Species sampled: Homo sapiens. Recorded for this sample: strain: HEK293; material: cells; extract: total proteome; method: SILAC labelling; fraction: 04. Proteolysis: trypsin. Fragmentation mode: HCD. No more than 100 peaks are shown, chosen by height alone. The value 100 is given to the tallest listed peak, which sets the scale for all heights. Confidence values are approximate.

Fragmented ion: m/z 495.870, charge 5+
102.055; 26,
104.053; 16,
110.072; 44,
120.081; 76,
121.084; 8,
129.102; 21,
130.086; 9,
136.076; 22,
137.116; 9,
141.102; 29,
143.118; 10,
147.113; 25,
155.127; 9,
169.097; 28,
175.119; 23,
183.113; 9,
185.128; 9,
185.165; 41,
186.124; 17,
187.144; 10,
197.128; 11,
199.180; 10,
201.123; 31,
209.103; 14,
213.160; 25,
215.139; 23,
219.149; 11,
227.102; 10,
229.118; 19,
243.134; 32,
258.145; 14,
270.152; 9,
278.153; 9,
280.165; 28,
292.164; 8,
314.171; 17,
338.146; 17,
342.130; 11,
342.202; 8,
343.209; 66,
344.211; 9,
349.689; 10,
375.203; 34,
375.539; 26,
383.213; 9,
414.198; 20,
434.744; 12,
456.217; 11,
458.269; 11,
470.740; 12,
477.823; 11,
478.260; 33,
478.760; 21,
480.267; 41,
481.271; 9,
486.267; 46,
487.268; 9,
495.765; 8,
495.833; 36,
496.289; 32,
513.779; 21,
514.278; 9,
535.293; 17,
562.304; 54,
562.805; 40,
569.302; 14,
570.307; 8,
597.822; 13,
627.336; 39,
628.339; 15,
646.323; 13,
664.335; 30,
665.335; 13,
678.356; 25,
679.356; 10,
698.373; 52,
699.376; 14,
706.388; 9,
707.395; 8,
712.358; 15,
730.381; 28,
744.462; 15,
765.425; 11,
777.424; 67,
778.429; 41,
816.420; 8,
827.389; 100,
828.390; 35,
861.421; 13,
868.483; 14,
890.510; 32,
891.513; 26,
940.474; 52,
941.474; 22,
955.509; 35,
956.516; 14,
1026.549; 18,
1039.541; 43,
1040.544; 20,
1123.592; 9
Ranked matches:
* IRDTPEDIVLEAPASGLAFHPAR - 90%
PTMs: none
Chemical formula: C110H175N31O34
Monoisotopic mass: 2474.2918 Da
Bond coverage: 16 of 22
Source protein: WD repeat-containing protein 55 (WDR55, Q9H6Y2)
Species: Homo sapiens
Order not fixed by the main ion series: I1-T4, L10-E11, G16-L17, P21-A22
Identified fragments: 175.119 = y1; 343.209 = y3; 480.267 = y4; 627.336 = y5; 314.171 = y5 2+; 698.373 = y6; 349.689 = y6 2+; 868.483 = y8; 434.744 = y8 2+; 955.509 = y9; 478.260 = y9 2+; 1026.549 = y10; 513.779 = y10 2+; 1123.592 = y11; 562.304 = y11 2+; 375.203 = y11 3+; 597.822 = y12 2+; 486.267 = b4; 292.164 = b5 2+; 712.358 = b6; 827.389 = b7; 414.198 = b7 2+; 940.474 = b8; 470.740 = b8 2+; 1039.541 = b9; 458.269 = a4; 141.102 = int AP-CO; 169.097 = int AP; 185.128 = int LA; 185.165 = int IV-CO; 201.123 = int DI-CO; 213.160 = int IV; 215.139 = int LE-CO; 227.102 = int PE; 229.118 = int DI; 243.134 = int LE; 258.145 = int SGL; 342.130 = int PED; 342.202 = int VLE; 102.055 = E immonium; 110.072 = H immonium; 120.081 = F immonium; 121.084 = F immonium iso1; 344.211 = y3 iso1; 375.539 = y11 3+ iso1; 478.760 = y9 2+ iso1; 481.271 = y4 iso1; 487.268 = b4 iso1; 514.278 = y10 2+ iso1; 562.805 = y11 2+ iso1; 628.339 = y5 iso1; 699.376 = y6 iso1; 828.390 = b7 iso1; 941.474 = b8 iso1; 956.516 = y9 iso1; 1040.544 = b9 iso1